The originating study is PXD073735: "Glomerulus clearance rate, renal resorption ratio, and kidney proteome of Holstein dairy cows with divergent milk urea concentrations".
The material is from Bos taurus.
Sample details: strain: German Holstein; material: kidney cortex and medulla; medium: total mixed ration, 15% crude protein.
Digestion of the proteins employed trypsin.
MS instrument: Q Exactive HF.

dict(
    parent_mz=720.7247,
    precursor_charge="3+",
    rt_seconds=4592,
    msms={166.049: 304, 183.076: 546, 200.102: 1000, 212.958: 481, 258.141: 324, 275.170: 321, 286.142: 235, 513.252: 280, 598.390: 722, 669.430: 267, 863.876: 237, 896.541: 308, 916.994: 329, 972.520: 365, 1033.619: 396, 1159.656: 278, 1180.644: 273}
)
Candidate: AQQTGAFYLFHNLAPLLQK (very likely, 90%)
Modifications: none
Elemental formula: C102H154N26O26
Explained intensity: 69%
Cleavages seen: 7 of 18
Protein match: NAD(+) diphosphatase (NUDT13, Q1RMI9)
Protein positions: 43-61
Neutral mass: 2159.152 Da
Annotation: b2-NH3 at 183.076, b2 at 200.102, y2-NH3 at 258.141, y2 at 275.170, y5 at 598.390, y6 at 669.430, y8 at 896.541, y16^2 at 916.994, y17-NH3^2 at 972.520, y9 at 1033.619